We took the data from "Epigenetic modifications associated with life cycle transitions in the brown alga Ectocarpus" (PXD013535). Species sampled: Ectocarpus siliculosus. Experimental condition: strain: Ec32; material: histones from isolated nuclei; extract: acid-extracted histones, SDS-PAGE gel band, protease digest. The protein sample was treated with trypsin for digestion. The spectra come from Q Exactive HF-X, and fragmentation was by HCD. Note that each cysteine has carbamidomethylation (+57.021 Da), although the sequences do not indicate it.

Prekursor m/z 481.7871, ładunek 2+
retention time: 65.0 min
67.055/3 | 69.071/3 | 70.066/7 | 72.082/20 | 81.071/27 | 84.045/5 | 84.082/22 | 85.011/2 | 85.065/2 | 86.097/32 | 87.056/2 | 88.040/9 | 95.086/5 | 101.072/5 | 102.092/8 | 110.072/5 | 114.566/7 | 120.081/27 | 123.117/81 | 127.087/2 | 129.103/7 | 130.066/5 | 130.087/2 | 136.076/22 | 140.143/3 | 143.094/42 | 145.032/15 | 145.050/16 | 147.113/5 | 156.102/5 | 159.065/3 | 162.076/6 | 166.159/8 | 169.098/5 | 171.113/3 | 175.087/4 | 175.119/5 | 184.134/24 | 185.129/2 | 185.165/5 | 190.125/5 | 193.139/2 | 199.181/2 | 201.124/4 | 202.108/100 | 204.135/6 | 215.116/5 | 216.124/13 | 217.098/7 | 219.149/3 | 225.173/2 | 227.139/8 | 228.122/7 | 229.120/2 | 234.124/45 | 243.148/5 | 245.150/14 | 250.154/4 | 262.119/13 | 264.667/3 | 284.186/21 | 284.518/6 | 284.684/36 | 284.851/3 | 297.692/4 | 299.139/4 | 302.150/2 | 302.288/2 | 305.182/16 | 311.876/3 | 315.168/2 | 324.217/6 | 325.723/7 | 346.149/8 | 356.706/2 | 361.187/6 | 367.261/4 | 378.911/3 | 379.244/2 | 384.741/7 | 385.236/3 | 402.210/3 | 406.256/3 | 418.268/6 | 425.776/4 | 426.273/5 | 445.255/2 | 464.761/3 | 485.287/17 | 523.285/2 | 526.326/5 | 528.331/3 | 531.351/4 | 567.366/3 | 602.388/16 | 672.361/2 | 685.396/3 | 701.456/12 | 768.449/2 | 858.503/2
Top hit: NFVALITGK
Match confidence: 0.99
Molecular formula: C45H75N11O12 | Theoretical neutral mass: 961.5597 Da | Backbone bonds with an ion: 7 of 8 | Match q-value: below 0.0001 | Protein's organism: Ectocarpus siliculosus | Order taken from the database: N1-F2
Interpreted peaks: 72.08 -> imm V | 84.08 -> imm K-17 | 86.10 -> imm L/I | 87.06 -> a1 | 120.08 -> imm F | 129.10 -> y1-18 | 130.09 -> y1-17 | 147.11 -> y1 | 201.12 -> y4-17^2+ | 204.14 -> y2 | 234.12 -> a2 | 262.12 -> b2 | 305.18 -> y3 | 361.19 -> b3 | 418.27 -> y4 | 531.35 -> y5 | 602.39 -> y6 | 701.46 -> y7